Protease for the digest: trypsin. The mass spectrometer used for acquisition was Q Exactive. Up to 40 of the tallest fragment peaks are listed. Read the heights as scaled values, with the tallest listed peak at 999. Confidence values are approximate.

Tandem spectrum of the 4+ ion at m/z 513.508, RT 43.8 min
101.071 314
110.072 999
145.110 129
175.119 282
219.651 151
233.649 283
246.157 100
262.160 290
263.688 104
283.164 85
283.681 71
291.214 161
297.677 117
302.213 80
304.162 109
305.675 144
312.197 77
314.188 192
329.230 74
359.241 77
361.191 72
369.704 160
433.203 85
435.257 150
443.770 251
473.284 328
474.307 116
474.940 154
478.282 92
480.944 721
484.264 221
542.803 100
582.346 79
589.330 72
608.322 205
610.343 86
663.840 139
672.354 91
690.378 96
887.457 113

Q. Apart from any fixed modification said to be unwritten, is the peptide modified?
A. Yes. To report: an iTRAQ 4-plex tag on the N-terminus, phosphorylation on S8 and an iTRAQ 4-plex tag on K14.

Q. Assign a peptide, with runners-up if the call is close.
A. [iTRAQ4plex]-TINHQMES[Phospho]PGERRK[iTRAQ4plex]
Confidence: 99%
Runners-up: -

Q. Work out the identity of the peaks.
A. 110.072 [imm(H)] | 473.284 [b3] | 101.071 [imm(Q)] | 443.770 [y6^2+] | 608.322 [y9-H3PO4^2+] | 291.214 [y1] | 369.704 [b5^2+] | 435.257 [y6-NH3^2+] | 305.675 [b4^2+] | 145.110 [cleaved tag] | 542.803 [y8-H3PO4^2+] | 246.157 [b1] | 478.282 [y7-H3PO4^2+] | 672.354 [y10-H3PO4^2+] | 610.343 [b4] | 302.213 [y3^2+] | 582.346 [a4] | 359.241 [b2] | 361.191 [b5-NH3^2+]

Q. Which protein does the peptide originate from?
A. LIM and calponin homology domains-containing protein 1 (Limch1, Q3UH68), residues 966 to 979.

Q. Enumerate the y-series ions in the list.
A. y1, y3 and y6.